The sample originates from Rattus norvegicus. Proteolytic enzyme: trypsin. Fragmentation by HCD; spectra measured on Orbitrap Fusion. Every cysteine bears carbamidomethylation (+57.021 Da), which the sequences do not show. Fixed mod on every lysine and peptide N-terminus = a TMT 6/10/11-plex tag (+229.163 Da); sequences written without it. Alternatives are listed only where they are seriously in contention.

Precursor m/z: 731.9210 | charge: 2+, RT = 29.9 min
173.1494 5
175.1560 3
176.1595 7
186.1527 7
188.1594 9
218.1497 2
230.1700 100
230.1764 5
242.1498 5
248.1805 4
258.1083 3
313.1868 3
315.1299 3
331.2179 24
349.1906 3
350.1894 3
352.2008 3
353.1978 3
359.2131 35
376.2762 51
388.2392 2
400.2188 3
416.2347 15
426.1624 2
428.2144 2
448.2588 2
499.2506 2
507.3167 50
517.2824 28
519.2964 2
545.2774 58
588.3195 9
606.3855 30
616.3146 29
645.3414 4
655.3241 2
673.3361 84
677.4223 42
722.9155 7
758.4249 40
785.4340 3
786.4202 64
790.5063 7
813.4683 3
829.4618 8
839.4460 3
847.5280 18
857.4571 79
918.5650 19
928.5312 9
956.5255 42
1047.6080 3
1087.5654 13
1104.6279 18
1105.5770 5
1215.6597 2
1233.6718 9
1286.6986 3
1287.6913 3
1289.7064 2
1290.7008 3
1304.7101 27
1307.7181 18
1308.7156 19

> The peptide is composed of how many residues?
A total of 10 residues.

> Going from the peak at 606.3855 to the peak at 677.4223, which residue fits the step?
Between the peaks lies a gap of 71.0368, matching alanine (A), for which the residue mass is 71.0371.

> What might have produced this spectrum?
EGEAGIAVMK, 0.99

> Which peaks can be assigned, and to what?
376.28 = y1, 507.32 = y2, 606.39 = y3, 677.42 = y4, 790.51 = y5, 847.53 = y6, 918.57 = y7, 1047.61 = y8, 1104.63 = y9, 359.21 = b1, 416.23 = b2, 545.28 = b3, 616.31 = b4, 673.34 = b5, 786.42 = b6, 857.46 = b7, 956.53 = b8, 1087.57 = b9, 655.32 = b5-H2O, 839.45 = b7-H2O, 331.22 = a1, 388.24 = a2, 517.28 = a3, 588.32 = a4, 645.34 = a5, 758.42 = a6, 829.46 = a7, 928.53 = a8, 722.92 = parent-H2O^2, 242.15 = internal AGI, 258.11 = internal GEA, 313.19 = internal AGIA, 315.13 = internal GEAG, 230.17 = intact tag

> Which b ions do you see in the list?
b1, b2, b3, b4, b5, b6, b7, b8 and b9.

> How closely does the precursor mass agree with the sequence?
The calculated m/z is 731.9206, so the error is +0.5 ppm.